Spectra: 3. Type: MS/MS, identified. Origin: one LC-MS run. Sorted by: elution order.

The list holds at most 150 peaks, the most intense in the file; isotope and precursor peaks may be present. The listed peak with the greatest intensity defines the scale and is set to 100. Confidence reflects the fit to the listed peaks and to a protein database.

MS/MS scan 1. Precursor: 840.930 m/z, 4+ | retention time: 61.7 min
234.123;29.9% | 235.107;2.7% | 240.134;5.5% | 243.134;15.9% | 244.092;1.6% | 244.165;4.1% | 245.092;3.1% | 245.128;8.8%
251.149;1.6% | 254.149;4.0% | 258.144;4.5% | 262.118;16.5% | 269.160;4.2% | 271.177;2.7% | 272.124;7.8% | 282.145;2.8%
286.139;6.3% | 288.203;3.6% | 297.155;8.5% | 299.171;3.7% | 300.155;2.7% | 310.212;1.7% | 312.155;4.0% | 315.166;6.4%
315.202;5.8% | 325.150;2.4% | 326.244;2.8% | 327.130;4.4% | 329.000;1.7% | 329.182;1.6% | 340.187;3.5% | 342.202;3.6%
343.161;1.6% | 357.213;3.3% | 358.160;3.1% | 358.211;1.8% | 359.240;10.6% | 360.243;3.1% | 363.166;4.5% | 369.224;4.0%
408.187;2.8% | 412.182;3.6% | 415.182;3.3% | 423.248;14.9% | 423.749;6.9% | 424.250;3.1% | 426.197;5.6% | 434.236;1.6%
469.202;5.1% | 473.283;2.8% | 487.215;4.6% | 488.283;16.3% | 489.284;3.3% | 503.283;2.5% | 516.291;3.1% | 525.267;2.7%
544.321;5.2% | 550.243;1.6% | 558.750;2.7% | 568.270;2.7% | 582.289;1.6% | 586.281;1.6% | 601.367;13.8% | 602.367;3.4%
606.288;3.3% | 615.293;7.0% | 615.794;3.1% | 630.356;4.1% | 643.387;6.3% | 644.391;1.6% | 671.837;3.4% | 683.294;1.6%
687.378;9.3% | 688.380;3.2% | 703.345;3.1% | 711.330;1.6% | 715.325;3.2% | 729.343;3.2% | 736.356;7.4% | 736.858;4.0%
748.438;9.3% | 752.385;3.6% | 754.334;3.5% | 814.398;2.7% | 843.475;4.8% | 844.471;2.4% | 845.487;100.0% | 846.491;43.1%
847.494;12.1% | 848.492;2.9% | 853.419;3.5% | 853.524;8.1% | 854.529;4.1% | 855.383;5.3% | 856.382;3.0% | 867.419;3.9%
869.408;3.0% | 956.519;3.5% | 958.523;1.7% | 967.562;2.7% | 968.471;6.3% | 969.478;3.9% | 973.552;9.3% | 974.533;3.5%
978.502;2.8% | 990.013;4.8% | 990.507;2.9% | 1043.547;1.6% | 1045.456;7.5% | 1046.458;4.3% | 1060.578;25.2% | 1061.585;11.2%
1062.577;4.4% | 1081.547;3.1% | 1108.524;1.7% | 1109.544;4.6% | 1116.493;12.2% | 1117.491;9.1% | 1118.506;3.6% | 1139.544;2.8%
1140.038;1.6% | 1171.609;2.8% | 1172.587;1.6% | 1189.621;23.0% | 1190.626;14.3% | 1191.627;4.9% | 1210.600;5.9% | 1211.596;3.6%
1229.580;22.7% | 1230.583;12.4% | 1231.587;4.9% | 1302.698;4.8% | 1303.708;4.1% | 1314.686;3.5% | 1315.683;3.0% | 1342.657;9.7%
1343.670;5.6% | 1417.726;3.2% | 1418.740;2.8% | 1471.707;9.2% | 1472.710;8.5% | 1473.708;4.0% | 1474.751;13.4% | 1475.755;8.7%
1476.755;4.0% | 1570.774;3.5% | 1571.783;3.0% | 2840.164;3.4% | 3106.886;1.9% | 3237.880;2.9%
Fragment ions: 288.203 y2 +IR, 359.240 y3 +A, 488.283 y4 +E, 601.367 y5 +L, 748.438 y6 +F, 845.487 y7 +P, 423.248 y7 2+, 973.552 y8 +Q, 1060.578 y9 +S, 1189.621 y10 +E, 1302.698 y11 +I, 1417.726 y12 +D, 1474.751 y13 +G, 262.118 b2 +NF, 363.166 b3 +T, 1045.456 b9, 1116.493 b10 +A, 558.750 b10 2+, 1229.580 b11 +I, 615.293 b11 2+, 1342.657 b12 +I, 671.837 b12 2+, 1471.707 b13 +E, 736.356 b13 2+, 1570.774 b14 +V, 814.398 b15 2+ +G, 271.177 y2-NH3, 956.519 y8-NH3, 1043.547 y9-NH3, 1171.609 y10-H2O, 1172.587 y10-NH3, 245.092 b2-NH3, 550.243 b10-NH3 2+, 606.288 b11-H2O 2+, 234.123 a2, 240.134 internal GTV-H2O, 243.134 internal IE, 245.128 internal PF, 251.149 internal HI, 258.144 internal GTV, 272.124 internal VGD, 286.139 internal EVG, 315.166 internal VGGT, 342.202 internal IEV, 343.161 internal EVGG, 358.160 internal DIE, 358.211 internal PFL, 415.182 internal GDIE, 360.243 y3 isotope, 423.749 y7 2+ isotope, 424.250 y7 2+ 2nd isotope, 489.284 y4 isotope, 602.367 y5 isotope, 615.794 b11 2+ isotope, 736.858 b13 2+ isotope, 846.491 y7 isotope, 847.494 y7 2nd isotope, 848.492 y7 3rd isotope, 1046.458 b9 isotope, 1061.585 y9 isotope, 1117.491 b10 isotope, 1190.626 y10 isotope, 1191.627 y10 2nd isotope, 1230.583 b11 isotope, 1231.587 b11 2nd isotope, 1303.708 y11 isotope, 1343.670 b12 isotope, 1418.740 y12 isotope, 1472.710 b13 isotope, 1473.708 b13 2nd isotope, 1475.755 y13 isotope, 1476.755 y13 2nd isotope, 1571.783 b14 isotope
Best candidate: NFTSDETHIAIIEVGGTVGDIESQPFLEAIR with an M+2 precursor (0.99)
Mods: none | Bonds covered: 21 of 30 | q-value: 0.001

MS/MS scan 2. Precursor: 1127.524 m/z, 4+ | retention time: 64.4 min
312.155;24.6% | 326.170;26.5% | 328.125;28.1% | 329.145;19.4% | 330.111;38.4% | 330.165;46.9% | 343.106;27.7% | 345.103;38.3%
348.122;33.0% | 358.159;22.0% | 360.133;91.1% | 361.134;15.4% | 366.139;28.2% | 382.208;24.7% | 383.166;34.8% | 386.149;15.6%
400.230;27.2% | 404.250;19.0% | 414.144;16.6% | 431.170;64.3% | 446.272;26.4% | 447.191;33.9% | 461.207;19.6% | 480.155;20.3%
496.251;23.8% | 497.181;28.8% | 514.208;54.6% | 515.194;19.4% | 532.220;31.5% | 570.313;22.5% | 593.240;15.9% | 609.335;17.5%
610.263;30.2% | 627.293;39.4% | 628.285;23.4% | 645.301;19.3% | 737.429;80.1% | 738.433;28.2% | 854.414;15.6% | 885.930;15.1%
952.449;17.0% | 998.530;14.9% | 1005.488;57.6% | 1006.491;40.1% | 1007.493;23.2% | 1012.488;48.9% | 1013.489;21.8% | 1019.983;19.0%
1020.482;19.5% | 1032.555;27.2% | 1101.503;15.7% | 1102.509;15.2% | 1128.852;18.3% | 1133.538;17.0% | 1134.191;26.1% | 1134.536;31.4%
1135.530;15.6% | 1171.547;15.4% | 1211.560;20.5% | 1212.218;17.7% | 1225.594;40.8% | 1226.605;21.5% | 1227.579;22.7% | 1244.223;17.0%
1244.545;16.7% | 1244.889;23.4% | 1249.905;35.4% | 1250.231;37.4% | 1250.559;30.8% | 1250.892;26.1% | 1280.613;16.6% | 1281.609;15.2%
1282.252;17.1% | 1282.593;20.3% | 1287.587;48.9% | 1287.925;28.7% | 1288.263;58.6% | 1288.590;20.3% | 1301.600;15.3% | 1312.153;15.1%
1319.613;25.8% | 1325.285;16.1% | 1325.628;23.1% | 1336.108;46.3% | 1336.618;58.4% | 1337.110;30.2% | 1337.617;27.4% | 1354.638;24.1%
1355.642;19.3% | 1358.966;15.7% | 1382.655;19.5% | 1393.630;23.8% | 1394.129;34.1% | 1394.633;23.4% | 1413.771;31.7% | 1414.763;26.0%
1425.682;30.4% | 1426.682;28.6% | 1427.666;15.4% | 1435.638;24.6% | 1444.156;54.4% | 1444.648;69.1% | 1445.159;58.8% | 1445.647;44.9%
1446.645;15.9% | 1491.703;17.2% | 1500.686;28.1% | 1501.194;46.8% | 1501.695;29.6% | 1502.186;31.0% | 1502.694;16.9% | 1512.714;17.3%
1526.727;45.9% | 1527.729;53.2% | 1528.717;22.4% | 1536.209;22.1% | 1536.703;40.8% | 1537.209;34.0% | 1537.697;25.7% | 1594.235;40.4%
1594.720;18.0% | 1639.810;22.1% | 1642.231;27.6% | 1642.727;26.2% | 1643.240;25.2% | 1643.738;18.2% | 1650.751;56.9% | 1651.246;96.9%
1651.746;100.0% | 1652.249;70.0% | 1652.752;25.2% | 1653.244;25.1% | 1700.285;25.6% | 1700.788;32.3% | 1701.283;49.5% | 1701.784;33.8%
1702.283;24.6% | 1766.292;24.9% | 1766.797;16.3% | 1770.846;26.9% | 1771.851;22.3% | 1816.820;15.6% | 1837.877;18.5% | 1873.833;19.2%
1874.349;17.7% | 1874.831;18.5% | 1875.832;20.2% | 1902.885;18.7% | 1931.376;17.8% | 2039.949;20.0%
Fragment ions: 446.272 y4, 609.335 y5 +Y, 737.429 y6 +K, 1012.488 y8 +C(cam)D, 1225.594 y10 +NV, 1354.638 y11 +E, 1425.682 y12 +A, 1526.727 y13 +T, 1639.810 y14 +I, 1770.846 y15 +M, 885.930 y15 2+, 1019.983 y17 2+ +HM, 1101.503 y18 2+ +Y, 1336.108 y22 2+, 1393.630 y23 2+ +D, 1444.156 y24 2+ +T, 1500.686 y25 2+ +L, 1536.209 y26 2+ +A, 1650.751 y28 2+ +ND, 1700.285 y29 2+ +V, 1873.833 y32 2+ +DTM, 360.133 b3 +MNN, 431.170 b4 +A, 532.220 b5 +T, 645.301 b6 +I, 1435.638 y24-NH3 2+, 1491.703 y25-H2O 2+, 1642.231 y28-NH3 2+, 343.106 b3-NH3, 414.144 b4-NH3, 514.208 b5-H2O, 515.194 b5-NH3, 627.293 b6-H2O, 1301.600 b12-NH3, 1816.820 b17-NH3, 312.155 internal IDT-H2O, 329.145 internal VND, 330.111 internal DTM-H2O, 330.165 internal IDT, 348.122 internal DTM, 447.191 internal DTMV, 461.207 internal IDTM, 361.134 b3 isotope, 738.433 y6 isotope, 1013.489 y8 isotope, 1020.482 y17 2+ isotope, 1226.605 y10 isotope, 1336.618 y22 2+ isotope, 1337.110 y22 2+ 2nd isotope, 1337.617 y22 2+ 3rd isotope, 1355.642 y11 isotope, 1394.129 y23 2+ isotope, 1394.633 y23 2+ 2nd isotope, 1426.682 y12 isotope, 1444.648 y24 2+ isotope, 1445.159 y24 2+ 2nd isotope, 1501.194 y25 2+ isotope, 1501.695 y25 2+ 2nd isotope, 1502.186 y25 2+ 3rd isotope, 1527.729 y13 isotope, 1536.703 y26 2+ isotope, 1537.209 y26 2+ 2nd isotope, 1642.727 y28-NH3 2+ isotope, 1643.240 y28-NH3 2+ 2nd isotope, 1643.738 y28-NH3 2+ 3rd isotope, 1651.246 y28 2+ isotope, 1651.746 y28 2+ 2nd isotope, 1652.249 y28 2+ 3rd isotope, 1700.788 y29 2+ isotope, 1701.283 y29 2+ 2nd isotope, 1701.784 y29 2+ 3rd isotope, 1771.851 y15 isotope, 1874.349 y32 2+ isotope
Best candidate: MNNATIIDTMVNDALTDAFNHYHMMITAENVC(cam)DKYGITR with an M+3 precursor (0.98)
Mods: carbamidomethylation on C32 | Bonds covered: 24 of 38 | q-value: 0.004

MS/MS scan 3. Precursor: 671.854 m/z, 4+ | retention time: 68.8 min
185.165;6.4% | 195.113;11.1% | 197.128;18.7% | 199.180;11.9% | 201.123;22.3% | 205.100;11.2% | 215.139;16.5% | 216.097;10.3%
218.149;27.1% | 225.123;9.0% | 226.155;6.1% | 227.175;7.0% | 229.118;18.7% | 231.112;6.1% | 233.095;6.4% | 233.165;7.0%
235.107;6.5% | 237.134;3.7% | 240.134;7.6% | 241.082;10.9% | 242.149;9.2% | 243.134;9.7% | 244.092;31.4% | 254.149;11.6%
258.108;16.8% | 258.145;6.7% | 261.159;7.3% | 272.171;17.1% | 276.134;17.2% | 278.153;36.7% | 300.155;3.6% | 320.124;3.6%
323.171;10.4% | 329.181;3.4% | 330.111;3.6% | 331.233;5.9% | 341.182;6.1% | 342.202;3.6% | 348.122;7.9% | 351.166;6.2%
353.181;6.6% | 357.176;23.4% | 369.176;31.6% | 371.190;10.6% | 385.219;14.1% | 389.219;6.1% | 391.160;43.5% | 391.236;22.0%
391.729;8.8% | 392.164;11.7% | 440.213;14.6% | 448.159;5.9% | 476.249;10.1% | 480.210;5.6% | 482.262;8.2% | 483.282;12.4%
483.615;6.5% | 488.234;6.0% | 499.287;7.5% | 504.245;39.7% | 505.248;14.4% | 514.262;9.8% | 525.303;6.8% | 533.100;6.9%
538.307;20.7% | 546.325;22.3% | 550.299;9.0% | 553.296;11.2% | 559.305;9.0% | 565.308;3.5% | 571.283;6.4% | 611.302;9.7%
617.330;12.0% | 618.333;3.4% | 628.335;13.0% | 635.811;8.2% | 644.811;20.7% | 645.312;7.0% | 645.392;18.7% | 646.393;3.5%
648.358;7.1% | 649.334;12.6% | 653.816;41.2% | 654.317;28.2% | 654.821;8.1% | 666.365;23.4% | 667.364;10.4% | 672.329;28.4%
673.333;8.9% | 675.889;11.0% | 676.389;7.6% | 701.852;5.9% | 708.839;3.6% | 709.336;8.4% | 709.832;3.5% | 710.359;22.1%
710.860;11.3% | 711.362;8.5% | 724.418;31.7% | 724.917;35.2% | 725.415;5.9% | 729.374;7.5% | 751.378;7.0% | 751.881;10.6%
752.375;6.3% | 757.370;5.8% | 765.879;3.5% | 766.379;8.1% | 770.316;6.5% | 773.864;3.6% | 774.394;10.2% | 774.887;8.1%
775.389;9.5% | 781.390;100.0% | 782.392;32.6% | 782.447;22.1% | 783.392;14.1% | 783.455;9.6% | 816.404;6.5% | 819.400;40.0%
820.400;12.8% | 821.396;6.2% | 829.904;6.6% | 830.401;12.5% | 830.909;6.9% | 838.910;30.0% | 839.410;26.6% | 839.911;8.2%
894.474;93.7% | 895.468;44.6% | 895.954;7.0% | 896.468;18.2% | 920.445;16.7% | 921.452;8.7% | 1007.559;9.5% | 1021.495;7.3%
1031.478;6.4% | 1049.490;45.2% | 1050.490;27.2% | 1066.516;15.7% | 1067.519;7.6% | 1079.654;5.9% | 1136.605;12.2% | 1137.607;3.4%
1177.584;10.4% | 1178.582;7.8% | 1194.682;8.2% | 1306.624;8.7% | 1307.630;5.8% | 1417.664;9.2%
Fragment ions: 278.153 y2 +MK, 391.236 y3 +I, 538.307 y4 +F, 666.365 y5 +Q, 781.390 y6 +D, 894.474 y7 +I, 1007.559 y8 +I, 1136.605 y9 +E, 229.118 b2 +DL, 385.219 b3 +R, 514.262 b4 +E, 571.283 b5 +G, 819.400 b7 +TF, 920.445 b8 +T, 1049.490 b9 +E, 1177.584 b10 +K, 1306.624 b11 +E, 653.816 b11 2+, 710.359 b12 2+ +I, 774.394 b13 2+ +Q, 838.910 b14 2+ +E, 649.334 y5-NH3, 1031.478 b9-H2O, 644.811 b11-H2O 2+, 701.852 b12-NH3 2+, 765.879 b13-NH3 2+, 829.904 b14-H2O 2+, 830.401 b14-NH3 2+, 201.123 a2, 1021.495 a9, 199.180 internal II-CO, 215.139 internal EI-CO, 216.097 internal DQ-CO, 225.123 internal EI-H2O, 227.175 internal II, 233.165 internal FI-CO, 240.134 internal EK-H2O, 242.149 internal IQ, 243.134 internal EI, 244.092 internal DQ, 258.108 internal QE, 258.145 internal EK, 261.159 internal FI, 276.134 internal QF, 342.202 internal IID, 353.181 internal EIQ-H2O, 357.176 internal IDQ, 371.190 internal EIQ, 389.219 internal QFI, 391.160 internal DQF, 488.234 internal TEKE, 499.287 internal KEIQ, 504.245 internal IDQF, 392.164 internal DQF isotope, 505.248 internal IDQF isotope, 645.312 b11-H2O 2+ isotope, 654.317 b11 2+ isotope, 654.821 b11 2+ 2nd isotope, 667.364 y5 isotope, 710.860 b12 2+ isotope, 711.362 b12 2+ 2nd isotope, 766.379 b13-NH3 2+ isotope, 782.392 y6 isotope, 783.392 y6 2nd isotope, 820.400 b7 isotope, 830.909 b14-NH3 2+ isotope, 839.410 b14 2+ isotope, 839.911 b14 2+ 2nd isotope, 921.452 b8 isotope, 1050.490 b9 isotope, 1137.607 y9 isotope, 1178.582 b10 isotope, 1307.630 b11 isotope
Best candidate: DLREGTFTEKEIQEIIDQFIMK with an M+1 precursor (0.99)
Mods: none | Bonds covered: 18 of 21 | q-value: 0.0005

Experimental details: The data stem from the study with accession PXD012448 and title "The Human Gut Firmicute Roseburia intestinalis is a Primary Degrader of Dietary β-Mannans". The sample was taken from Roseburia intestinalis L1-82. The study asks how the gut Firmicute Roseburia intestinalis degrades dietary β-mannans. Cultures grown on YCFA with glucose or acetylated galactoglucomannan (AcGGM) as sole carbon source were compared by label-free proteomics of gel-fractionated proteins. Recorded for this sample: strain: L1-82; genome: PRJNA30005; medium: YCFA with 0.5% glucose; time: mid-exponential phase. Peptides were generated by digestion with trypsin. Data were collected with HCD fragmentation on Q Exactive.